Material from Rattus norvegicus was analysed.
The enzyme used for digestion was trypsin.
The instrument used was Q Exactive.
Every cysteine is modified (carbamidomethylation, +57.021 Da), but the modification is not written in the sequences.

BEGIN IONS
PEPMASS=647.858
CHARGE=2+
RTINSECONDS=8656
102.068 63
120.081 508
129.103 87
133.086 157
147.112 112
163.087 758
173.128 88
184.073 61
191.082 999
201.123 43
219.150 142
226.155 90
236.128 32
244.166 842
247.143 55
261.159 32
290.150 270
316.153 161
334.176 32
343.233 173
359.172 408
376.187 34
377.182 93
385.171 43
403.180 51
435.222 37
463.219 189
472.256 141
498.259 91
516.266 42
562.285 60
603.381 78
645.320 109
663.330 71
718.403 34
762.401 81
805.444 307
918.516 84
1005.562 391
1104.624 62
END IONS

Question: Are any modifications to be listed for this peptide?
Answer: Yes. What should be reported: carbamylation on the N-terminus.

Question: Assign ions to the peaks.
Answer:
mz,ion
147.112,y1
244.166,y2
343.233,y3
603.381,y5
718.403,y6
805.444,y7
918.516,y8
1005.562,y9
1104.624,y10
191.082,b1
290.150,b2
377.182,b3
129.103,y1-H2O
226.155,y2-H2O
359.172,b3-H2O
472.256,b4-H2O
163.087,a1
173.128,SI-CO internal
201.123,SI internal
219.150,FV-CO internal
247.143,FV internal
261.159,LF internal
376.187,DLF internal
403.180,SISD internal
463.219,SDLF internal
120.081,F immonium

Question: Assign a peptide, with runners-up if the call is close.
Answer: (+43.01)-FVSISDLFVPK
How sure: 90%

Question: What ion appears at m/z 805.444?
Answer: You are looking at y7 at m/z 805.444, which corresponds to the last 7 residues (SDLFVPK), charge 1+.